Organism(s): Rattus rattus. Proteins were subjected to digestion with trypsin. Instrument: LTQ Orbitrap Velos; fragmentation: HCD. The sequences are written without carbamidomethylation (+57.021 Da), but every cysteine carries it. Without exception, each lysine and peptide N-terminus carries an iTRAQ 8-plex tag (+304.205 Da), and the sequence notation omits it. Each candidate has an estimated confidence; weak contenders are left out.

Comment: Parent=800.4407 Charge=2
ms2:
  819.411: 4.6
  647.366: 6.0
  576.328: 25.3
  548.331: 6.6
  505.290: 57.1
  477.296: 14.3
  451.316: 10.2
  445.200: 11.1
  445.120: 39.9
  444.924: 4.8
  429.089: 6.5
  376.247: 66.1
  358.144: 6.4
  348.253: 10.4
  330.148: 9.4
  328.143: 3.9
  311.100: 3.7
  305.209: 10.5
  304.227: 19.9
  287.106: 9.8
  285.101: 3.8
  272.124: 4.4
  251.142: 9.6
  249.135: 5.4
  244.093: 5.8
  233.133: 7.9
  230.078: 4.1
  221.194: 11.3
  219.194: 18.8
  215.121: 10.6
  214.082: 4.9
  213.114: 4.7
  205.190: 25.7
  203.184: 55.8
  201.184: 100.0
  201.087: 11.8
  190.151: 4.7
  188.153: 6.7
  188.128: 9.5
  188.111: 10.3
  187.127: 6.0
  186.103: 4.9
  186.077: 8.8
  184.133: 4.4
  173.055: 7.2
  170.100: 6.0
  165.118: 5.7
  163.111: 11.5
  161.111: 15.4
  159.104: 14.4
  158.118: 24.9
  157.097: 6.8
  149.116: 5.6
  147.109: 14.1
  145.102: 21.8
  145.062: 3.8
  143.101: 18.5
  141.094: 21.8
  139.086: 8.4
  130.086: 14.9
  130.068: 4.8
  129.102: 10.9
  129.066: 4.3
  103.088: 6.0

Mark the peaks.
y1: 451.316
b1: 376.247
b2: 505.290
b3: 576.328
b4: 647.366
b6: 819.411
a1: 348.253
a2: 477.296
a3: 548.331
int GDG: 230.078
int AGD: 244.093
int EAA: 272.124
tag ion: 305.209

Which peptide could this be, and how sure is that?
AEAAGDGSSVK
Assignment confidence: confident, 99%
Close rivals: none

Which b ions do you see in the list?
b1, b2, b3, b4 and b6.